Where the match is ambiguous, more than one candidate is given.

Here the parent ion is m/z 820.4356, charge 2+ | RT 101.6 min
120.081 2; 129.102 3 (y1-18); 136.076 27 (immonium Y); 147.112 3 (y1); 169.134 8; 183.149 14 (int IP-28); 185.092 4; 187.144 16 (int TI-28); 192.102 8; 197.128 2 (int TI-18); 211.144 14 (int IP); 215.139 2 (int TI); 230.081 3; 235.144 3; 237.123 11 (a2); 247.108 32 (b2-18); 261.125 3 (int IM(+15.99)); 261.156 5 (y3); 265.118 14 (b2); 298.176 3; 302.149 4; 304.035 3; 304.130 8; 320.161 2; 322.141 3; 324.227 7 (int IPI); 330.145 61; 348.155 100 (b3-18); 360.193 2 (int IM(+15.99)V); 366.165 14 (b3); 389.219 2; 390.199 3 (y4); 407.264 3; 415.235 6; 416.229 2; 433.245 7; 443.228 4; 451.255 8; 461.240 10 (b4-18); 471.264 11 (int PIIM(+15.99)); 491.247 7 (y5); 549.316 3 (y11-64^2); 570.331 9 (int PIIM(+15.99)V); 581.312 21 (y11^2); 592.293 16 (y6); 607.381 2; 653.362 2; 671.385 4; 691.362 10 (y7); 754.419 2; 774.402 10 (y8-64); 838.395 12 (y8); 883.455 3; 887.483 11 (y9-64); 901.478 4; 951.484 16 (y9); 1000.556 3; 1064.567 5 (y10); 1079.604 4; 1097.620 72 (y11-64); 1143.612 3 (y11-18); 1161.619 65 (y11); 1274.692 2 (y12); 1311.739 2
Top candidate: YTTIPIIM(+15.99)VTTEGGK (99%)
Matched intensity: 76%
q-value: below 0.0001
Source protein: Chemotaxis protein CheY (cheY, A0AAI8MKZ0)
Location: 74-88
Residues the ladder does not order: Y1-T2

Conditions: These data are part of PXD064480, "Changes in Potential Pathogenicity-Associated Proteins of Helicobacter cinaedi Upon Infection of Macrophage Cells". This one is from Helicobacter cinaedi CCUG 18818 = ATCC BAA-847. Recorded for this sample: strain: ATCC BAA-847. The protease used was trypsin. Spectra were acquired on Q Exactive HF.